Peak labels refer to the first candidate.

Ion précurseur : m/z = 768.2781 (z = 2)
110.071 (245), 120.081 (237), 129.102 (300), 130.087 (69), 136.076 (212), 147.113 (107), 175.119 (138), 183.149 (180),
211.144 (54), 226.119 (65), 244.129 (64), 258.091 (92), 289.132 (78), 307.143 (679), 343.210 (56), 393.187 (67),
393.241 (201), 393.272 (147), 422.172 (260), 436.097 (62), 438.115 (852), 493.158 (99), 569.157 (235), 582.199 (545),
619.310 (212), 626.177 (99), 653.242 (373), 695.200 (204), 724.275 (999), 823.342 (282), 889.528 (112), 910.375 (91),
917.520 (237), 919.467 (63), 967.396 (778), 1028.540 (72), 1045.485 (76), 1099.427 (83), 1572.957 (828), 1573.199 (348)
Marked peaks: 724.28: y6; 438.12: b3; 967.40: y9; 307.14: y2; 582.20: y4; 653.24: y5; 129.10: y1-H2O; 823.34: y7; 422.17: y3; 569.16: b4; 136.08: imm(Y); 695.20: b6-H2O; 147.11: y1; 626.18: b5; 910.38: y8; 289.13: y2-H2O; 130.09: y1-NH3; 226.12: internal-GSV-H2O; 244.13: internal-GSV; 436.10: internal-C(cam)DC(cam)
Best match: C(pyrocam)YMMGSVAAC(cam)DC(cam)K
Confidence: 0.70
Measured neutral mass: 1534.542 Da

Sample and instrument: The biological material was derived from Schistosoma mansoni. Recorded for this sample: material: esophageal fragment; time: adult, 45 days after mouse infection. Cleavage enzyme: trypsin.